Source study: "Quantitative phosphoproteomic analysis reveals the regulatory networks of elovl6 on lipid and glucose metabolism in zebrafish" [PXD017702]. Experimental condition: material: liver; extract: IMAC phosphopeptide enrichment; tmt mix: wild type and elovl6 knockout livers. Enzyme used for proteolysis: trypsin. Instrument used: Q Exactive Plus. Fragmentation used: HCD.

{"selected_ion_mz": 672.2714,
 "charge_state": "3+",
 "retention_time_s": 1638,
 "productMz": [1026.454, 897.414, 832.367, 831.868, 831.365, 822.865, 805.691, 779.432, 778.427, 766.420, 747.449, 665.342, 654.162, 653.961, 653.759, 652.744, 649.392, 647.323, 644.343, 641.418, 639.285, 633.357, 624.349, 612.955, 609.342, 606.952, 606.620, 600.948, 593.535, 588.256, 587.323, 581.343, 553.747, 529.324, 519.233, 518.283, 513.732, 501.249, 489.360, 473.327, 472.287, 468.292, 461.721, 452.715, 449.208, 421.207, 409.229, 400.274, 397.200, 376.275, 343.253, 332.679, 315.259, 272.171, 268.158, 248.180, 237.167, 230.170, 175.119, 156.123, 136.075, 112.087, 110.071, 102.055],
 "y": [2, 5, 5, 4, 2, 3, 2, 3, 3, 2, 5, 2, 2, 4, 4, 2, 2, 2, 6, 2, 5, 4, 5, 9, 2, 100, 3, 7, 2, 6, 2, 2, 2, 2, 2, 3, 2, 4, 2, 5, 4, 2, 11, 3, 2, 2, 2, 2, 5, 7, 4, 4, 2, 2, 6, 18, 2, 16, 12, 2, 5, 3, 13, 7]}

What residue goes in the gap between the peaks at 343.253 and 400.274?
Delta = 57.021; match: glycine (G) (residue mass 57.021).

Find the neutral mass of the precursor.
First m/z − 1.00728, then × 3: 2013.792 Da.

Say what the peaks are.
175.119 (y1), 268.158 (y4 2+), 332.679 (y5 2+), 397.200 (y6 2+), 461.721 (y7 2+), 519.233 (y8 2+), 343.253 (b1), 400.274 (b2), 644.343 (b4), 518.283 (y4-NH3), 647.323 (y5-NH3), 452.715 (y7-H2O 2+), 553.747 (y9-H3PO4 2+), 315.259 (a1), 102.055 (imm(E)), 112.087 (imm(R-NH3)), 230.170 (tag ion)

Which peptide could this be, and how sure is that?
[TMT6plex]-LGEDS[Phospho]S[Phospho]DEEEGFRR (prob. 99%)